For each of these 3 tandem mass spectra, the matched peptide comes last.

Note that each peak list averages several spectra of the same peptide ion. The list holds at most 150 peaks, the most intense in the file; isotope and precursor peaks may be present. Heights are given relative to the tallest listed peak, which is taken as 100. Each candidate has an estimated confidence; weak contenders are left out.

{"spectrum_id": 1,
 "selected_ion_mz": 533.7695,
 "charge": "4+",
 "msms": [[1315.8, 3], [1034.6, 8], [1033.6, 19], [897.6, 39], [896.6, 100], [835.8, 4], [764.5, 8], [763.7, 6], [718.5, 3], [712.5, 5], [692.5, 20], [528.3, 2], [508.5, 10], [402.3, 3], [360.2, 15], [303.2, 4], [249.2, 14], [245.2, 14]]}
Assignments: 360.2 is b3, 508.5 is y9-H2O(2+), 712.5 is y6, 835.8 is b15-H2O(2+), 896.6 is y8, 897.6 is y8 13C, 1033.6 is y9, 1034.6 is y9 13C, 1315.8 is y12
Candidate: DLMIVNMGPQHPSMHGVLR - highly likely
PTMs: none; Cleavages seen: 5 of 18; Taxon: Zea mays

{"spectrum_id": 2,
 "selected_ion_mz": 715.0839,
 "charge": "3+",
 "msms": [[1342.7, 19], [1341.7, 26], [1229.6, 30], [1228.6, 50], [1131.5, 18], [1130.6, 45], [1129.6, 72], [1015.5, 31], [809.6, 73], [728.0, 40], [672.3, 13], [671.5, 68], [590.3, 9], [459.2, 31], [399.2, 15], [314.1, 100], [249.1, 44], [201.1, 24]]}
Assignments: 314.1 is b3, 399.2 is a4, 671.5 is y12(2+), 728.0 is y13(2+), 809.6 is y14(2+), 1015.5 is y9, 1129.6 is y10, 1130.6 is y10 13C, 1228.6 is y11, 1229.6 is y11 13C, 1341.7 is y12, 1342.7 is y12 13C
Candidate: ALELVYLLVNDTNVKPLTK - highly likely
PTMs: none; Cleavages seen: 7 of 18

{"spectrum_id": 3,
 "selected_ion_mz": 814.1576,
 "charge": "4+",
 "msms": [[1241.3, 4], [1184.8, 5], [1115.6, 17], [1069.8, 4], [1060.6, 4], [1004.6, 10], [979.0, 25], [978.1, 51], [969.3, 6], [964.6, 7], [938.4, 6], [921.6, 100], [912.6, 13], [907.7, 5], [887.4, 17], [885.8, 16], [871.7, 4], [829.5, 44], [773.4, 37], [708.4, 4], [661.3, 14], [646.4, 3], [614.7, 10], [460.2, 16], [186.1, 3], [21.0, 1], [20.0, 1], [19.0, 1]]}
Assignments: 460.2 is y4, 614.7 is b17(3+) or y12(2+), 708.4 is b7, 773.4 is y7, 829.5 is b15(2+), 885.8 is b16(2+), 887.4 is y25(3+), 912.6 is b17-H2O(2+) or y18-NH3(2+), 938.4 is b9, 978.1 is y19(2+) or b18(2+), 1004.6 is b19-H2O(2+), 1115.6 is y11, 1184.8 is b23(2+), 1241.3 is b24(2+)
Candidate: AIGDTHIDDHHSNEDIALAIGTALLEALGDR - highly likely
PTMs: none; Cleavages seen: 9 of 30

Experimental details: The sample material stems from Zea mays. The data were collected using HCD fragmentation. Fragment masses are of low resolution, good to about 0.5 m/z.